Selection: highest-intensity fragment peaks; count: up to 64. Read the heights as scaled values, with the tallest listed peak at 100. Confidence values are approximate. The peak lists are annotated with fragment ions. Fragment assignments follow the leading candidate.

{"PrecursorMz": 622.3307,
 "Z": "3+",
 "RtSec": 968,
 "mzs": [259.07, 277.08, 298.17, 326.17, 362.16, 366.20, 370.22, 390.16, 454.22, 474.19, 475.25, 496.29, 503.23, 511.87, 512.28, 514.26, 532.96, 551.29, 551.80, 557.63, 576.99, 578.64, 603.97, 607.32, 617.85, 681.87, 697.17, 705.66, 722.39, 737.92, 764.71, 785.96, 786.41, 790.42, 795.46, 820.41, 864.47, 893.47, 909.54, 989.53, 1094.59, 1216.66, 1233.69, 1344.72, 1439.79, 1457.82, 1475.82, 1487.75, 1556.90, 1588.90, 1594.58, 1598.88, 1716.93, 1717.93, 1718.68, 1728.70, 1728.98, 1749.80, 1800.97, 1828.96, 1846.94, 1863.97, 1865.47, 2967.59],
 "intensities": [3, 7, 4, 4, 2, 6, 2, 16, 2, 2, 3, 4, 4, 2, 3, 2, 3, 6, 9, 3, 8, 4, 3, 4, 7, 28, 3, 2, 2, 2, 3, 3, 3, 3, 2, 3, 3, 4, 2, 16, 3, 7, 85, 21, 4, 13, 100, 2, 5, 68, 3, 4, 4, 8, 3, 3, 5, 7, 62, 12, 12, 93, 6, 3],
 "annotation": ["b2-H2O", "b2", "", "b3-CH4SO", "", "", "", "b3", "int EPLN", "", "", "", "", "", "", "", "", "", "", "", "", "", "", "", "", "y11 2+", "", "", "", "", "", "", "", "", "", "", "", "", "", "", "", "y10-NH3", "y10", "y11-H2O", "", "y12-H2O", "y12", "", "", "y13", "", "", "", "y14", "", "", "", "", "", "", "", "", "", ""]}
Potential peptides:
1) M(ox)ELLEPLNERKHNLL [99%]
PTMs: oxidation on M1 | Backbone bonds with an ion: 5 of 14 | Observed mass: 1863.970 Da | Stretches of unproven order: P6-L15

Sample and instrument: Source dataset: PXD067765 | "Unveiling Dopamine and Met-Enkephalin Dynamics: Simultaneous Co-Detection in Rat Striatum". This sample is of Rattus norvegicus origin. Recorded for this sample: material: striatal slice releasate; extract: C18 microbead capture. Which protease was used? None; the peptides were measured undigested. Note that the instrument was timsTOF Pro 2.